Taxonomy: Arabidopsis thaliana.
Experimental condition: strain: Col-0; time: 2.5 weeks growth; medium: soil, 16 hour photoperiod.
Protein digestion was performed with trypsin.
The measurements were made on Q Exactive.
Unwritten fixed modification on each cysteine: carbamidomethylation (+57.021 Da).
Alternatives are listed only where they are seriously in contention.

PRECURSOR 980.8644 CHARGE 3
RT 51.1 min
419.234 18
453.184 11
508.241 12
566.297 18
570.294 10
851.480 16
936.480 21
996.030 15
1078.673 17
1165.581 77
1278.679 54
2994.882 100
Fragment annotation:
419.234  y5
566.297  y6
936.480  y9
1165.581  y12
1278.679  y13
851.480  y17++
570.294  b5
Candidate: LNDNLLSIVGAENPVLISAAEQIFSAGGK
Est. probability: 0.60
Not ruled out: none close
Neutral mass: 2939.571 Da